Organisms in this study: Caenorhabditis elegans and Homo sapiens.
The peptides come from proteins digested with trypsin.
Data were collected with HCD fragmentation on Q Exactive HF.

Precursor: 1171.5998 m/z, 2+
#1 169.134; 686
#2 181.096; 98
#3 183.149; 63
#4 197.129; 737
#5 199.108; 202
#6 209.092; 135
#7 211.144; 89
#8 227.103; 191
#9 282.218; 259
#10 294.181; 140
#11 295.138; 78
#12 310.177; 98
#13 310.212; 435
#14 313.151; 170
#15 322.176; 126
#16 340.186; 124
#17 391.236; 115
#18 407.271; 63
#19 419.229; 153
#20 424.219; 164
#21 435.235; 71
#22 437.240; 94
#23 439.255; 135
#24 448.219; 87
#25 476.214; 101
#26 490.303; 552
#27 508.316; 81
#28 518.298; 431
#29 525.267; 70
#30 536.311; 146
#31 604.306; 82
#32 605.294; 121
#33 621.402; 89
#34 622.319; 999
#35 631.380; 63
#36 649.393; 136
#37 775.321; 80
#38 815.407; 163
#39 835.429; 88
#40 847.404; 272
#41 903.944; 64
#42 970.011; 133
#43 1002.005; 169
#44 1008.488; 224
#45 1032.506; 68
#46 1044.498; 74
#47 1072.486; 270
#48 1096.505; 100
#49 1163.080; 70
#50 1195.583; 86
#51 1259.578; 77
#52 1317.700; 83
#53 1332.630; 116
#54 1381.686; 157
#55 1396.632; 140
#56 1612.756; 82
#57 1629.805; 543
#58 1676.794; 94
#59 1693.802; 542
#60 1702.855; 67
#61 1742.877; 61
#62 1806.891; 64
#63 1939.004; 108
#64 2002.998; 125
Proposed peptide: EPIPVIPTVHYNM(ox)GGVPTNYK
Confidence: 99%
Runners-up: none
Formula: C107H164N26O31S
Monoisotopic mass: 2341.1777 Da
Mass error: +3.2 ppm
Share of listed intensity explained: 79%
Backbone bonds with an ion: 13 of 20
Neutral mass: 2341.185 Da
Fragment assignments:
- y2, 310.177
- y3, 424.219
- y4, 525.267
- y5, 622.319
- y8, 835.429
- y10, 1096.505
- y11, 1259.578
- y12, 1396.632
- y15, 1693.802
- y15²⁺, 847.404
- y16, 1806.891
- y16²⁺, 903.944
- y18, 2002.998
- y18²⁺, 1002.005
- b2, 227.103
- b3, 340.186
- b4, 437.240
- b5, 536.311
- b6, 649.393
- y5-H2O, 604.306
- y5-NH3, 605.294
- y10-CH4SO, 1032.506
- y12-CH4SO, 1332.630
- y15-CH4SO, 1629.805
- y15-CH4SO²⁺, 815.407
- y16-CH4SO, 1742.877
- y18-CH4SO, 1939.004
- y18-CH4SO²⁺, 970.011
- b2-H2O, 209.092
- b3-H2O, 322.176
- b4-H2O, 419.229
- b5-H2O, 518.298
- b6-H2O, 631.380
- b16-H2O, 1702.855
- b19-NH3²⁺, 1008.488
- a2, 199.108
- a5, 508.316
- precursor-NH3²⁺, 1163.080
- internal-PV-CO, 169.134
- internal-PI-CO, 183.149
- internal-PV, 197.129
- internal-PI, 211.144
- internal-PTN-H2O, 295.138
- internal-IPV, 310.212
- internal-PTN, 313.151
- internal-PTVH, 435.235
- internal-PTNY, 476.214